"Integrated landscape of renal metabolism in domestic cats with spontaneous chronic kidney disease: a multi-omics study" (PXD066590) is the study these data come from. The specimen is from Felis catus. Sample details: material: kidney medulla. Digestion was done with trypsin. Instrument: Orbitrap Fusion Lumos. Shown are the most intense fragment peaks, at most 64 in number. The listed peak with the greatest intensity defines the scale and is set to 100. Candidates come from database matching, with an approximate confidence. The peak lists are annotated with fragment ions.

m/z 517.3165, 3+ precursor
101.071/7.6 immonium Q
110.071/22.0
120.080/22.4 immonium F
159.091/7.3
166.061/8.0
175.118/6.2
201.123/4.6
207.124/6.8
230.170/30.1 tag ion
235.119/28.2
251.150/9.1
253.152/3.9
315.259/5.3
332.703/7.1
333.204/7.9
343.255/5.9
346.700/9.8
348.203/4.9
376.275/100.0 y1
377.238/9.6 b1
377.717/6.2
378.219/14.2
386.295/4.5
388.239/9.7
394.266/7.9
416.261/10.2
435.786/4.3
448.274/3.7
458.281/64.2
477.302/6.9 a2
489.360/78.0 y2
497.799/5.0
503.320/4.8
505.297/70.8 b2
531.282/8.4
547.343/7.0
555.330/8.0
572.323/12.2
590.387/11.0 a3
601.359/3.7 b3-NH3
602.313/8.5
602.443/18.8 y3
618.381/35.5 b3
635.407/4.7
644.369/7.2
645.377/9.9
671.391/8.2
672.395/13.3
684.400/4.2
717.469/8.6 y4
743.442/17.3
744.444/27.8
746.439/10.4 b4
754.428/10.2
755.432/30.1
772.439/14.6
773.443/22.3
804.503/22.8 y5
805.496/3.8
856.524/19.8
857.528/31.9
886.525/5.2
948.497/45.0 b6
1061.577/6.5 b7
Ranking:
1) [TMT6plex]-FQLQSDLLK[TMT6plex] (very strong)
PTMs: a TMT 6/10/11-plex tag on the N-terminus and a TMT 6/10/11-plex tag on K9 | Elemental formula: C66[13C]8H122N14[15N]2O19 | Monoisotopic mass: 1548.9281 Da | Precursor mass error: -0.3 ppm | Matched intensity: 47% | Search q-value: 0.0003 | Protein's organism: Felis catus | Order not fixed by the main ion series: none
Likely interfering peptide: [TMT6plex]-LDPHLVLDQLR, charge 3, m/z 516.64; its peaks: y1 175.12; y3 416.26; b2 458.28; b3 555.33; y5 644.37; y6 743.44; y7 856.52